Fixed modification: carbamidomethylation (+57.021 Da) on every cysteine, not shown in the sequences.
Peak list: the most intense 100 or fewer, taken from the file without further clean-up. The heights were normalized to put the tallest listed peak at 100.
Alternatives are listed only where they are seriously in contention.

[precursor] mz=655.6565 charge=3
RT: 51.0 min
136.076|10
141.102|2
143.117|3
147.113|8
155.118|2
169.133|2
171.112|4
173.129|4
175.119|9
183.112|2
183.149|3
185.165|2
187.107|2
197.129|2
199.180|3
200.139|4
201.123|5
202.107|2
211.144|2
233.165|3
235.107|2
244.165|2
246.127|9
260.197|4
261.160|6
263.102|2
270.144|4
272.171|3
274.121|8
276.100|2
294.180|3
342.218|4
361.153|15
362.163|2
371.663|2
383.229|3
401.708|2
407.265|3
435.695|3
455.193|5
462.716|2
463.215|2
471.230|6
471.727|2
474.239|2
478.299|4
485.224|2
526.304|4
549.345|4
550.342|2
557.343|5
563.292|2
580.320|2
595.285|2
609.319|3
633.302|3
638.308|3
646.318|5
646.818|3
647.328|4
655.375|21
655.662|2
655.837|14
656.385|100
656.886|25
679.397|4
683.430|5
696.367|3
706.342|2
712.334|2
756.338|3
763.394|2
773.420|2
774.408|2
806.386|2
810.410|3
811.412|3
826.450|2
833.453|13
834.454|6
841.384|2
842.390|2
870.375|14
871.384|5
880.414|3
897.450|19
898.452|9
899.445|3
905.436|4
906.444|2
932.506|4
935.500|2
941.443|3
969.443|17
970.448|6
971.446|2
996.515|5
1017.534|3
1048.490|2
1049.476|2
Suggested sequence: GAM[Oxidation]LTHENVVSNM[Oxidation]AAFLK
Match probability: 0.99
Also possible: none
Mods: oxidation on M3 and oxidation on M13; Formula: C84H137N23O27S2; Calculated monoisotopic mass: 1963.9496 Da; Error: -1.0 ppm; Intensity explained: 26%; Bonds covered: 12 of 17; Species: Mus musculus; Observed mass: 1963.948 Da; Order not shown by the fragments: G1-M3, L4-E7
Interpreted peaks:
147.113  y_1
260.197  y_2
276.100  b_3
407.265  y_3
435.695  b_8++
478.299  y_4
485.224  b_9++
549.345  y_5
563.292  b_6-CH4SO
696.367  y_6
756.338  b_7
810.410  y_7
833.453  y_8-CH4SO
834.454  y_8-CH4SO M+1
870.375  b_8
871.384  b_8 M+1
880.414  y_8-NH3
897.450  y_8
898.452  y_8 M+1
941.443  a_9
969.443  b_9
970.448  b_9 M+1
971.446  b_9 M+2
996.515  y_9

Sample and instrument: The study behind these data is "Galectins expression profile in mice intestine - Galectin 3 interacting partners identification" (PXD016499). The analysed material came from Mus musculus. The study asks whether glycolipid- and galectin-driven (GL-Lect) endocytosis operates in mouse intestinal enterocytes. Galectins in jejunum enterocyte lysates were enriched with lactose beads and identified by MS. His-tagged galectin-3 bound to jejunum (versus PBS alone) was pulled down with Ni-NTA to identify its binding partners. Conditions of this sample: strain: C57BL/6; material: jejunum enterocytes. Proteins were subjected to digestion with trypsin. Note that fragmentation was by HCD.